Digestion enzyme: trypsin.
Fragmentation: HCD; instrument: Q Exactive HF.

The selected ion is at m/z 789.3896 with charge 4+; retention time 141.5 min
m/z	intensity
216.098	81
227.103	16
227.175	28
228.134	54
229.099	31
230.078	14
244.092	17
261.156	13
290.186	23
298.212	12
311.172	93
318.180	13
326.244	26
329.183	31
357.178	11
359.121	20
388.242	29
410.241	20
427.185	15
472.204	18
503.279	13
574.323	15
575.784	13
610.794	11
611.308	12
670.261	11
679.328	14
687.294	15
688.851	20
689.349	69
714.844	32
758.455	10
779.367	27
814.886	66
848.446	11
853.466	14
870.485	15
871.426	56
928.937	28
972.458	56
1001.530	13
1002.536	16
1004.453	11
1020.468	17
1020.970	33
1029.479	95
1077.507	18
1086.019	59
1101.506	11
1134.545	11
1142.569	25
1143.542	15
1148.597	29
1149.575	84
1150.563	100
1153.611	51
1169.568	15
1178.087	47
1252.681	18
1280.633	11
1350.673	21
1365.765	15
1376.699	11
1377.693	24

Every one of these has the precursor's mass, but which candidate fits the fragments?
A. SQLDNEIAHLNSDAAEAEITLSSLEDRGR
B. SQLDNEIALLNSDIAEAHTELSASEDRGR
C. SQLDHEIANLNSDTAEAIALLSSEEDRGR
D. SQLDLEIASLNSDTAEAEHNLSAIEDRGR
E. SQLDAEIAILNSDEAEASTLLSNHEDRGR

B; SQLDNEIALLNSDIAEAHTELSASEDRGR.

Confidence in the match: 0.99
Fragment matches: 388.242 [y3], 610.794 [y11++], 679.328 [y12++], 714.844 [y13++], 779.367 [y14++], 814.886 [y15++], 928.937 [y17++], 972.458 [y18++], 1029.479 [y19++], 1086.019 [y20++], 1142.569 [y21++], 1178.087 [y22++], 216.098 [b2], 329.183 [b3], 687.294 [b6], 1020.468 [y19-H2O++], 1020.970 [y19-NH3++], 1077.507 [y20-NH3++], 1169.568 [y22-NH3++], 311.172 [b3-H2O], 427.185 [b4-NH3], 227.175 [int(LL)], 228.134 [int(LN)], 230.078 [int(DN)], 244.092 [int(NE)], 298.212 [int(IAL)], 357.178 [int(QLD)], 359.121 [int(DNE)], 472.204 [int(LDNE)]